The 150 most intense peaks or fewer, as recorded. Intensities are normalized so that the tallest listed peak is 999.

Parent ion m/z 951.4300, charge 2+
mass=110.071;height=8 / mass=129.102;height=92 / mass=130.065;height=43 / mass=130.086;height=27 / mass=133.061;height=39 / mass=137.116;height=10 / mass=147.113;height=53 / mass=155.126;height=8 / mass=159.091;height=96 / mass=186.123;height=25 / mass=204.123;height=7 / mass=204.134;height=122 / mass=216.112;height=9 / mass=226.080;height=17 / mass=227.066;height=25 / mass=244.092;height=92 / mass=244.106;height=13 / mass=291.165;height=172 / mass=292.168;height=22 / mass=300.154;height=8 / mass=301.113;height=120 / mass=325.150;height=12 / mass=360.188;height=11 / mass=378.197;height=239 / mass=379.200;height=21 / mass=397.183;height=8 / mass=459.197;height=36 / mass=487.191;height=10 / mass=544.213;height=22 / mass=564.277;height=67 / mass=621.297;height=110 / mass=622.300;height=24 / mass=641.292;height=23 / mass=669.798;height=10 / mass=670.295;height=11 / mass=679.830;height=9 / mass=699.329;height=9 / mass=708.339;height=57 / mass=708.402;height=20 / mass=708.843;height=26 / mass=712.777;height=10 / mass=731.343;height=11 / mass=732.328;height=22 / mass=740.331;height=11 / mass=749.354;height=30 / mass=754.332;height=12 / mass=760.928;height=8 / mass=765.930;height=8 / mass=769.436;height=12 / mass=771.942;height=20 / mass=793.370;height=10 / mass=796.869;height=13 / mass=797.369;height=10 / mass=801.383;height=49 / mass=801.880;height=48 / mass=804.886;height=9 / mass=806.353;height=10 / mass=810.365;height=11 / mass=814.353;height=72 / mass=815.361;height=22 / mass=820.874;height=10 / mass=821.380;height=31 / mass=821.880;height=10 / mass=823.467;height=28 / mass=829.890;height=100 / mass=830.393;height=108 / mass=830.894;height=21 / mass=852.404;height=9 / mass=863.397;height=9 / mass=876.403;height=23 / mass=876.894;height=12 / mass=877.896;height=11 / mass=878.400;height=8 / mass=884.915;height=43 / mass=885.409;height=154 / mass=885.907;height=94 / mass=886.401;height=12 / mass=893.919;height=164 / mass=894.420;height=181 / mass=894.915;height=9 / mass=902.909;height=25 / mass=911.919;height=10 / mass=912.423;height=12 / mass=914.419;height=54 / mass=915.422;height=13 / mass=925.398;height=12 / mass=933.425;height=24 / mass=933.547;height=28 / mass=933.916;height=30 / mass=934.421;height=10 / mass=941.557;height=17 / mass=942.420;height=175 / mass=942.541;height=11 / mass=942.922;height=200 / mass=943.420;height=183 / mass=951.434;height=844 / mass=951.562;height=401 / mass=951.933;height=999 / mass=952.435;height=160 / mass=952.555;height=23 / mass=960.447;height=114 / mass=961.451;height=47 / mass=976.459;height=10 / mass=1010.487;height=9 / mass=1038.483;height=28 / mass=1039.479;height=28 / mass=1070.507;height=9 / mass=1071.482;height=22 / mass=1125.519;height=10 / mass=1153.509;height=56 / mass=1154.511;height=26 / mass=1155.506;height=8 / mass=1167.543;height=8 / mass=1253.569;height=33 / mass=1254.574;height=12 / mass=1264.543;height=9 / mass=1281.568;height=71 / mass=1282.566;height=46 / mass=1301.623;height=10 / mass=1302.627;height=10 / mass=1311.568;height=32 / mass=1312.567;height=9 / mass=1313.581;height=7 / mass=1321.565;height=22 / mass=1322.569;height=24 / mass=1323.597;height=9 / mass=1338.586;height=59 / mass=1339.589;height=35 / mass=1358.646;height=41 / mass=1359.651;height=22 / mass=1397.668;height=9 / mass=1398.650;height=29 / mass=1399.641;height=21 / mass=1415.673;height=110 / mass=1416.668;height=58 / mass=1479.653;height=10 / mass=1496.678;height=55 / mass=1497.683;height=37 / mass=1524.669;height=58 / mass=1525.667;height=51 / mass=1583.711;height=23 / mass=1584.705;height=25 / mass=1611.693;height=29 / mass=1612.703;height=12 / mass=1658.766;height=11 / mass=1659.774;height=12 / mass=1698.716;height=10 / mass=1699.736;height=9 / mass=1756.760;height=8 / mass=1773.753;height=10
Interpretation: DQGWGGGRQPNQGWSSGK (firm, 99%)
Cleavages seen: 16 of 17 | From protein: Trinucleotide repeat-containing gene 6B protein (TNRC6B, Q9UPQ9) | Residues the ladder does not order: G7-R8
Peak annotations:
  129.102 y1-H2O
  130.086 y1-NH3
  147.113 y1
  159.091 Imm-W
  186.123 y2-H2O
  204.134 y2
  216.112 int GW-CO
  226.080 b2-H2O
  227.066 b2-NH3
  244.092 b2
  244.106 int GW
  291.165 y3
  292.168 y3 13C
  301.113 b3
  360.188 y4-H2O
  378.197 y4
  379.200 y4 13C
  397.183 int PNQG
  459.197 a4
  487.191 b4
  544.213 b5
  564.277 y5
  621.297 y6
  622.300 y6 13C
  641.292 b12++
  669.798 b13++
  670.295 int PNQGWS
  679.830 y13++
  699.329 y14-H2O++
  708.339 y14++
  708.843 y14++ 13C
  731.343 y7-H2O
  732.328 y7-NH3
  749.354 y7
  754.332 b14-NH3++
  801.383 y15++
  801.880 y15++ 13C
  806.353 b15++
  814.353 b8
  815.361 b8 13C
  821.380 y16-NH3++
  821.880 y16-NH3++ 13C
  829.890 y16++
  830.393 y16++ 13C
  830.894 y16++ 13C2
  863.397 y8
  884.915 y17-H2O++
  885.409 y17-NH3++
  885.907 y17-NH3++ 13C
  886.401 y17-NH3++ 13C2
  893.919 y17++
  894.420 y17++ 13C
  894.915 y17++ 13C2
  914.419 a9
  915.422 a9 13C
  942.420 b9
  943.420 b9 13C
  951.434 precursor++
  951.933 precursor++ 13C
  952.435 precursor++ 13C2
  960.447 y9
  961.451 y9 13C
  1070.507 y10-H2O
  1071.482 y10-NH3
  1125.519 a11
  1153.509 b11
  1154.511 b11 13C
  1155.506 b11 13C2
  1253.569 a12
  1254.574 a12 13C
  1264.543 b12-NH3
  1281.568 b12
  1282.566 b12 13C
  1301.623 y12
  1302.627 y12 13C
  1321.565 b13-NH3
  1322.569 b13-NH3 13C
  1338.586 b13
  1339.589 b13 13C
  1358.646 y13
  1359.651 y13 13C
  1397.668 y14-H2O
  1398.650 y14-NH3
  1415.673 y14
  1416.668 y14 13C
  1496.678 a14
  1497.683 a14 13C
  1524.669 b14
  1525.667 b14 13C
  1583.711 a15
  1584.705 a15 13C
  1611.693 b15
  1612.703 b15 13C
  1658.766 y16
  1659.774 y16 13C
  1698.716 b16

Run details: Source species: Homo sapiens. Sample conditions: strain: HEK293; material: cells; extract: total proteome; method: SILAC labelling; fraction: 04. Protease: trypsin. Fragmented using HCD.